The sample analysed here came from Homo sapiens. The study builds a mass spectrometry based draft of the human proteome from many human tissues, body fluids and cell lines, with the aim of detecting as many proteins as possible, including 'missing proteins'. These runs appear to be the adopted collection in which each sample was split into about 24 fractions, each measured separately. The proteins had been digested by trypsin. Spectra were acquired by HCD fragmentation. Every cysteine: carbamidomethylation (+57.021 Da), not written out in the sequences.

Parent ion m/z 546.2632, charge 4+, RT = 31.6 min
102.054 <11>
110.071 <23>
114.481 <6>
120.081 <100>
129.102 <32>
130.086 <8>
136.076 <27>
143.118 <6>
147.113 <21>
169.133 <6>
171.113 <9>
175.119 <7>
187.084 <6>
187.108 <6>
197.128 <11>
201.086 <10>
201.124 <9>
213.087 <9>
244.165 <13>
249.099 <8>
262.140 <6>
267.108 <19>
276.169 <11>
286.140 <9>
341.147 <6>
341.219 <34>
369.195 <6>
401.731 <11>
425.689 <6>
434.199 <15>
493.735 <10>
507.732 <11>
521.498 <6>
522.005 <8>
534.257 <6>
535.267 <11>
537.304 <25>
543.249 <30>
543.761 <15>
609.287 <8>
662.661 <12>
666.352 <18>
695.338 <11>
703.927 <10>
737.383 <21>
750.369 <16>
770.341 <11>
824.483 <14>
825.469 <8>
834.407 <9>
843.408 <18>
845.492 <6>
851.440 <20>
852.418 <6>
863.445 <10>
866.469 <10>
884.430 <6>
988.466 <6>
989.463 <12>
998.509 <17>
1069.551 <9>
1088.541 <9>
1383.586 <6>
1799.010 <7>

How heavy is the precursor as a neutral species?
Neutral mass: 2181.024 Da; formula: (m/z − 1.00728) × 4.

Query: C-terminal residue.
Lysine, K.

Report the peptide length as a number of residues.
Its length is 19 residues.

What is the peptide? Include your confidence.
VPDGKPENEFAFNAEFKDK
Conf.: almost certain

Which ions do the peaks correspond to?
102.054 [Imm-E]; 120.081 [Imm-F]; 129.102 [y1-H2O]; 130.086 [y1-NH3]; 147.113 [y1]; 169.133 [a2]; 187.108 [y3-NH3++]; 197.128 [b2]; 262.140 [y2]; 341.147 [internal PEN]; 369.195 [y6++]; 521.498 [y18++++]; 535.267 [y9++]; 537.304 [y4]; 666.352 [y5]; 737.383 [y6]; 834.407 [y7-NH3]; 843.408 [y14++]; 851.440 [y7]; 998.509 [y8]; 1069.551 [y9]